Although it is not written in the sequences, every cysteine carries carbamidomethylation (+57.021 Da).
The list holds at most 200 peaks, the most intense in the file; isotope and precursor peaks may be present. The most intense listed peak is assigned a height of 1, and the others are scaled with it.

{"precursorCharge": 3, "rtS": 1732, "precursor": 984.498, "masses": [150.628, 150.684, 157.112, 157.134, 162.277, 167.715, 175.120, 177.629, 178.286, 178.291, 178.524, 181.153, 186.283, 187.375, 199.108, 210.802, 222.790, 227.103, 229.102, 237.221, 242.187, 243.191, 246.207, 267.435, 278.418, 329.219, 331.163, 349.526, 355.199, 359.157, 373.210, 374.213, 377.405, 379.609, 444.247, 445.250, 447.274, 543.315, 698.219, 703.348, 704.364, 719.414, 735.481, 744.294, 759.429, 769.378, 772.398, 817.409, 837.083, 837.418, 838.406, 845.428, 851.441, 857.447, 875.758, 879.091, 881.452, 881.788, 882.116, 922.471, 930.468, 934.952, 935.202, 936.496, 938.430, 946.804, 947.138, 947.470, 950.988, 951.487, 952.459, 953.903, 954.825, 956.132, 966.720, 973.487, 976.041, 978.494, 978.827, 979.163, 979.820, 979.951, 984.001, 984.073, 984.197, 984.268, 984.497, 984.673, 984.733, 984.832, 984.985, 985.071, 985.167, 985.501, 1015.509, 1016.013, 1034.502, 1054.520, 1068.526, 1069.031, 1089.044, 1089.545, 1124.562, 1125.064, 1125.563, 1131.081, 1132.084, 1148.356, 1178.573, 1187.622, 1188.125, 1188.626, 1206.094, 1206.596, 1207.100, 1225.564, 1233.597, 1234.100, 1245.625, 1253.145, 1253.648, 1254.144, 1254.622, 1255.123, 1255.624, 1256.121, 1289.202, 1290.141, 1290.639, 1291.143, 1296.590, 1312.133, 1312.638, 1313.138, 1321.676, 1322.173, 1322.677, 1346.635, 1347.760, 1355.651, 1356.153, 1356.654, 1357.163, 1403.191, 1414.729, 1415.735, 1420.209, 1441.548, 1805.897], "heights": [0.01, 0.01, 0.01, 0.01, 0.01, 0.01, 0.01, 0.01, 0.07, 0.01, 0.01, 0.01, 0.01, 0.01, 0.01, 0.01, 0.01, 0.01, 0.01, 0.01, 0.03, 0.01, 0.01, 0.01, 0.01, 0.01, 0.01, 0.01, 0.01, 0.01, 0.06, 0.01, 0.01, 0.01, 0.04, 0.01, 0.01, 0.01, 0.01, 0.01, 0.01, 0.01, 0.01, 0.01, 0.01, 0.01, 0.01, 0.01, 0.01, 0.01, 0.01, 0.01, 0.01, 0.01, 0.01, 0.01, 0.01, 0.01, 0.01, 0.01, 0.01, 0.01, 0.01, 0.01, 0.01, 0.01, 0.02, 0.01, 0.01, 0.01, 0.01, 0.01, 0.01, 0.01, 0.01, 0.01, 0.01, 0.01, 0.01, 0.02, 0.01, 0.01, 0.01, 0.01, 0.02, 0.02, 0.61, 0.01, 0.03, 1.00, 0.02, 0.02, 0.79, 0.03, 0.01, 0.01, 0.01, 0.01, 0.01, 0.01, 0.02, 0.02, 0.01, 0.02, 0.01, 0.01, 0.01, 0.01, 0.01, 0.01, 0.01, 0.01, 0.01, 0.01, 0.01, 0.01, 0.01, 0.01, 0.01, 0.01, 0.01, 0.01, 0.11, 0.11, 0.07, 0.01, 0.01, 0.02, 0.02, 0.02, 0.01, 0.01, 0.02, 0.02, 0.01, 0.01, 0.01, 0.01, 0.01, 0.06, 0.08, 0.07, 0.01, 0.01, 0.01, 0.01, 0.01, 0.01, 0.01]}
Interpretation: LKSDPYAFEAQMRPETASLICGLPEK 99%
Bond coverage: 17 of 25
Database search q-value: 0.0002
Source protein: 1,4-alpha-glucan branching enzyme GlgB (glgB, Q8X6X6)
Position in protein: 201-226
Measured neutral mass: 2950.472 Da
Labelled peaks: internal-PE-CO at 199.11 | internal-PE at 227.10 | b2 at 242.19 | b2 isotope at 243.19 | b3 at 329.22 | internal-KSD at 331.16 | y3-H2O at 355.20 | y3 at 373.21 | y3 isotope at 374.21 | b4 at 444.25 | b4 isotope at 445.25 | y5 at 543.32 | y6 at 703.35 | b6 at 704.36 | b13(2+) at 769.38 | y15(2+) at 851.44 | b8 at 922.47 | y25(3+) at 946.80 | y17(2+) at 950.99 | y17(2+) isotope at 951.49 | precursor-H2O(3+) at 978.49 | precursor-H2O(3+) isotope at 978.83 | precursor-H2O(3+) 2nd isotope at 979.16 | precursor(3+) at 984.50 | precursor(3+) isotope at 984.83 | precursor(3+) 2nd isotope at 985.17 | precursor(3+) 3rd isotope at 985.50 | y18(2+) at 1015.51 | y18(2+) isotope at 1016.01 | b19(2+) at 1068.53 | b19(2+) isotope at 1069.03 | y19(2+) at 1089.04 | y19(2+) isotope at 1089.55 | y20(2+) at 1124.56 | b20(2+) at 1125.06 | b20(2+) isotope at 1125.56 | y21(2+) at 1206.09 | y21(2+) isotope at 1206.60 | y21(2+) 2nd isotope at 1207.10 | b22(2+) at 1233.60 | b22(2+) isotope at 1234.10 | y22-H2O(2+) at 1245.63 | y22(2+) at 1254.62 | y22(2+) isotope at 1255.12 | y22(2+) 2nd isotope at 1255.62 | y22(2+) 3rd isotope at 1256.12 | b23(2+) at 1290.14 | b23(2+) isotope at 1290.64 | b23(2+) 2nd isotope at 1291.14 | y23(2+) at 1312.13 | y23(2+) isotope at 1312.64 | y23(2+) 2nd isotope at 1313.14 | y24-H2O(2+) at 1346.64 | y24(2+) at 1355.65 | y24(2+) isotope at 1356.15 | y24(2+) 2nd isotope at 1356.65 | y24(2+) 3rd isotope at 1357.16 | b25(2+) at 1403.19 | y13 at 1414.73 | y13 isotope at 1415.74

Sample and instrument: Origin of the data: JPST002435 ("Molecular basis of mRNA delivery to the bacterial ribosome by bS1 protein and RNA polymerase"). Species: Escherichia coli. Sample details: fraction: peptide SEC fraction 6. The protease used was trypsin. Fragment spectra were generated by HCD and measured on Orbitrap Fusion Lumos.